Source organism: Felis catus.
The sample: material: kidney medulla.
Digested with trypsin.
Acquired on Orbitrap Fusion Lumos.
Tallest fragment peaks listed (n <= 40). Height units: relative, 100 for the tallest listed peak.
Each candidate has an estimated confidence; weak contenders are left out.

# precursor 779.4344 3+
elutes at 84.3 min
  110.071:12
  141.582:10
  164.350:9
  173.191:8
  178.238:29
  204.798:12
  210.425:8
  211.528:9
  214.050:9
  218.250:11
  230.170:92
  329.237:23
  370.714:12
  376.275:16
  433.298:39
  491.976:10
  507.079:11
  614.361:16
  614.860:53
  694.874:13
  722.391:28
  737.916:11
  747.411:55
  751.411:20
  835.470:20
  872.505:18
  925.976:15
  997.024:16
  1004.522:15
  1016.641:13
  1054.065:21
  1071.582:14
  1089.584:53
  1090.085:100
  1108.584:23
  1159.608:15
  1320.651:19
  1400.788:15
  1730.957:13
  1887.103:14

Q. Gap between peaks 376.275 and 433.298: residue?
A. Between the peaks lies a gap of 57.023, matching glycine (G), for which the residue mass is 57.021.

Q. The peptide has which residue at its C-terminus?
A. Lysine (K)

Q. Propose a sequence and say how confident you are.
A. (tmt)-VGAMAK(tmt)PDC(cam)IISSDGK(tmt)
Confidence: 99%
Close rivals: none found

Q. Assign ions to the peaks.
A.
230.17  whole tag
329.24  b1
376.28  y1
433.30  y2
614.86  b8 2+
694.87  b9 2+
722.39  y5
751.41  b10 2+
835.47  y6
1004.52  y15 2+
1016.64  b6
1108.58  y8
1320.65  y10
1730.96  y12-H2O

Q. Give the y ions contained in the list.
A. y1, y2, y5, y6, y8, y10 and y15.

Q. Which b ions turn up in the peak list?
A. b1, b6, b8, b9 and b10.

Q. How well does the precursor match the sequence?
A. m/z (calc) = 779.4356; error = -1.5 ppm.

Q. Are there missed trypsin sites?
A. Zero.